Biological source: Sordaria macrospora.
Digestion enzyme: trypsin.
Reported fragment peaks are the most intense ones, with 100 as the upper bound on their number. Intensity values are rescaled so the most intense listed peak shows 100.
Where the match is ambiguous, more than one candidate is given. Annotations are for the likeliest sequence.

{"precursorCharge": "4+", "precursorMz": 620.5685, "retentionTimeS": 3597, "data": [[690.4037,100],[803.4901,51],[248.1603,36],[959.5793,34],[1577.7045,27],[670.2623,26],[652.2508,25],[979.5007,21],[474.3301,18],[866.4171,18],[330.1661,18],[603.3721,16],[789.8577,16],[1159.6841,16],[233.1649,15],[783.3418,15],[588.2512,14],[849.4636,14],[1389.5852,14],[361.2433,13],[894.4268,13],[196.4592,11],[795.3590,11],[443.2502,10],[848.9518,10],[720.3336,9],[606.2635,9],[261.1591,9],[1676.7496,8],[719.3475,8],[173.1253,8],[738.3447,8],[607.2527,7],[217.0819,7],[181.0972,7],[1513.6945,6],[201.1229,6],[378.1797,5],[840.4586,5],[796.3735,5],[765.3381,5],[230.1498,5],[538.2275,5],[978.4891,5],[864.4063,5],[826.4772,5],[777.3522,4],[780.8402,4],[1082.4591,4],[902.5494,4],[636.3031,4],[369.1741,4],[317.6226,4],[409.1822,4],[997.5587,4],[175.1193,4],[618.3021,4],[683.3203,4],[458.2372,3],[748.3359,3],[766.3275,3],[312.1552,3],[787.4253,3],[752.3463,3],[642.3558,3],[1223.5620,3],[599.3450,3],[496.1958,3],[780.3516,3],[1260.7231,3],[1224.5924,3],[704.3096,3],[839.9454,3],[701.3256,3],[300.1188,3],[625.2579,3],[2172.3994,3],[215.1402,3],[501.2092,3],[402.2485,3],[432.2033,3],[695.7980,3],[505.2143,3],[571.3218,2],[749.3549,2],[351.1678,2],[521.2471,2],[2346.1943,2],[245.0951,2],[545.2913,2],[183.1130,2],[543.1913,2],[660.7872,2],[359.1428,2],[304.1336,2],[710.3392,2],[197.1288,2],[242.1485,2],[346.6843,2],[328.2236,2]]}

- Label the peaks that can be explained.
  181.0972 b2-CH4SO; 183.1130 int SI-H2O; 197.1288 int IT-H2O; 201.1229 int SI; 215.1402 int IT; 217.0819 int SE; 230.1498 y2-H2O; 245.0951 b2; 248.1603 y2; 300.1188 int PSD; 312.1552 int LSE-H2O; 328.2236 int LIT; 330.1661 int LSE; 359.1428 b4; 361.2433 y3; 402.2485 y7++; 443.2502 int LSEL; 474.3301 y4; 496.1958 b5; 538.2275 int PSDHT; 545.2913 y21++++; 603.3721 y5; 606.2635 b7-CH4SO; 625.2579 int PSDHTS; 652.2508 b7-H2O; 660.7872 b13++; 670.2623 b7; 690.4037 y6; 704.3096 b14++; 719.3475 b8-CH4SO; 765.3381 b8-H2O; 780.3516 b16-H2O++; 783.3418 b8; 803.4901 y7; 839.9454 y16-H2O++; 840.4586 y16-NH3++; 848.9518 y16++; 902.5494 y8; 959.5793 y9; 1082.4591 b11; 1159.6841 y11; 1260.7231 y12; 1389.5852 b14-H2O; 1577.7045 b16; 1676.7496 b17

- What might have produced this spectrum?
  - M[Oxidation]PGGHSSIPSDHTSIGVLSELITK, 99%